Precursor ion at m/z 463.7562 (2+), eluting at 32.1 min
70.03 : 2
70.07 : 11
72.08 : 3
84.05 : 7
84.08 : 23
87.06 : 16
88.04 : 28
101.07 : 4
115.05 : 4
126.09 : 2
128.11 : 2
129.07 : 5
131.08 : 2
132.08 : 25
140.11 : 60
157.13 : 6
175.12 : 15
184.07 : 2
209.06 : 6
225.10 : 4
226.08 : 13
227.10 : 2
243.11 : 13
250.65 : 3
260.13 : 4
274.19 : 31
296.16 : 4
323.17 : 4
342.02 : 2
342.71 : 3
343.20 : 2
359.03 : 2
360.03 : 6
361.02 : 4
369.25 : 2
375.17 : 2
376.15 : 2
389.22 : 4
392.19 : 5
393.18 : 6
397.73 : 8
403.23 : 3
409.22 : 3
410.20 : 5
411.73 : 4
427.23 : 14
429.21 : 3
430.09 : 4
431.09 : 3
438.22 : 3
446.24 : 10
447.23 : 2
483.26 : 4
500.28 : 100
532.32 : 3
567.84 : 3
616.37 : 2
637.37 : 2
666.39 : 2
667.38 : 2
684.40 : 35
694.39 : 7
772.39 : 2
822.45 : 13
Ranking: {"NQK[Propionyl]PEVR": "strong"}
Mods: propionylation on K3; Chemical formula: C39H67N13O13; Share of listed intensity explained: 52%; Bonds covered: 5 of 6; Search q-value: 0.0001; Protein match: Large ribosomal subunit protein eL24 (RPL24, P83731); Location: 95-101; Taxon: Homo sapiens; Neutral mass: 925.498 Da; Residues the ladder does not order: N1-Q2
Ions assigned: 70.07 is immonium P, 72.08 is immonium V, 84.05 is immonium E-H2O, 87.06 is a(1), 101.07 is immonium Q, 175.12 is y(1), 225.10 is b(2)-H2O, 226.08 is b(2)-NH3, 227.10 is internal PE, 243.11 is b(2), 250.65 is y(4)^2, 274.19 is y(2), 342.71 is y(5)^2, 397.73 is y(6)-H2O^2, 403.23 is y(3), 409.22 is b(3)-H2O, 410.20 is b(3)-NH3, 427.23 is b(3), 483.26 is y(4)-NH3, 500.28 is y(4), 666.39 is y(5)-H2O, 667.38 is y(5)-NH3, 684.40 is y(5)

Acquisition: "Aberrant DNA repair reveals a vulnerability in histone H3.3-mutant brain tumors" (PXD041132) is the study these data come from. This one is from Homo sapiens. Conditions of this sample: strain: U2OS; material: cells (histone gel bands from total extract). For digestion, trypsin was used. Spectra were recorded on Q Exactive HF using HCD fragmentation.